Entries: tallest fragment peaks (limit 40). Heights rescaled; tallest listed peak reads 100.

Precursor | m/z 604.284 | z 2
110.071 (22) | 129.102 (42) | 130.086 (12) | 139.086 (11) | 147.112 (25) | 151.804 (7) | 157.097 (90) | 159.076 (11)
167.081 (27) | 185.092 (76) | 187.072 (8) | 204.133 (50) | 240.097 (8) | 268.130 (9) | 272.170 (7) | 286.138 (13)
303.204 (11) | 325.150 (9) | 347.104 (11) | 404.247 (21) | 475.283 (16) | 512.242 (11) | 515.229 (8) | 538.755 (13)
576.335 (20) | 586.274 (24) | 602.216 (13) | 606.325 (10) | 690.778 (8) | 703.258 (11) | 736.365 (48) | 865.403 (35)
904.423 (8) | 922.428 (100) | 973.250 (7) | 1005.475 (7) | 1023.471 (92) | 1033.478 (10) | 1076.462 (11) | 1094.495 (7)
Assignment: [+42.0106]-AATGEC[+57.0215]TATVGK [confident]
PTMs: acetylation on the N-terminus and carbamidomethylation on C6
Formula: C48H82N14O20S
Intensity explained: 83%
Backbone bonds with an ion: 11 of 11
Protein: Kininogen-1 (KNG1, P01042)
Neutral mass: 1206.553 Da
Annotated peaks: 129.102 y1-H2O; 130.086 y1-NH3; 147.112 y1; 157.097 a2; 159.076 int TG; 167.081 b2-H2O; 185.092 b2; 187.072 int GE; 204.133 y2; 268.130 b3-H2O; 286.138 b3; 303.204 y3; 325.150 b4-H2O; 347.104 int GEC[+57.0215]; 404.247 y4; 475.283 y5; 512.242 y10^2; 538.755 y11-H2O^2; 576.335 y6; 736.365 y7; 865.403 y8; 904.423 y9-H2O; 922.428 y9; 1005.475 y10-H2O; 1023.471 y10; 1094.495 y11

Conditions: The sample was taken from Homo sapiens. Proteins were subjected to digestion with trypsin. Precursors were fragmented using HCD.